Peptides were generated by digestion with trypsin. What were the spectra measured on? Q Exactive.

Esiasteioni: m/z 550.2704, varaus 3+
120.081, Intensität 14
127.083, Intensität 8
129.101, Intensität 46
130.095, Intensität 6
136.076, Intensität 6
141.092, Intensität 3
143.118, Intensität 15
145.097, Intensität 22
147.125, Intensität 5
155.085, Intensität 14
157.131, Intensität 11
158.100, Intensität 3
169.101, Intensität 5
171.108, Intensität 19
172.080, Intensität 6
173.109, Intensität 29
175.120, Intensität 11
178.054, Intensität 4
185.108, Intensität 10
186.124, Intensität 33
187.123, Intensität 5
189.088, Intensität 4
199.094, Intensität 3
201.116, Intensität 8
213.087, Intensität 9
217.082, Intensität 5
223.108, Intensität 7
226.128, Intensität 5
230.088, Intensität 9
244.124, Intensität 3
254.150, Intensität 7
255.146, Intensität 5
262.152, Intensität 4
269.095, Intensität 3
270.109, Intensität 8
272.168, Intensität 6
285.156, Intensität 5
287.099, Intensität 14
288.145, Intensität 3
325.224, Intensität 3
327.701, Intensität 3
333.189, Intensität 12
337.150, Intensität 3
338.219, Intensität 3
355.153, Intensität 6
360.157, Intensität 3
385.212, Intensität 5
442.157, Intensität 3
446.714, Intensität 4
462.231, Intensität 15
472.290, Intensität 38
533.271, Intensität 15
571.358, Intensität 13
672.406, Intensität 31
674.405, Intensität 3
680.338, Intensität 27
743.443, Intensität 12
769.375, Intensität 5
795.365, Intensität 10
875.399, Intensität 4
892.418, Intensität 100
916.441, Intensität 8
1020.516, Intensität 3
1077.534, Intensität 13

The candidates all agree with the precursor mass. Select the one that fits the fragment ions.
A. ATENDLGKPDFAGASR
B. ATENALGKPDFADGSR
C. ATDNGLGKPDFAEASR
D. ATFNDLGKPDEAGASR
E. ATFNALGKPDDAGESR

C

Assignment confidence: 0.99
Fragment assignments:
y1 175.120
y2 262.152
y3 333.189
y4 462.231
y5 533.271
y6 680.338
y7 795.365
y8 892.418
y8^2+ 446.714
y9 1020.516
y10 1077.534
y4-NH3^2+ 223.108
y8-NH3 875.399
b3-H2O 270.109
b5-NH3 442.157
a2 145.097
internal NGL 285.156
internal DNG 287.099
internal PDF 360.157
immonium F 120.081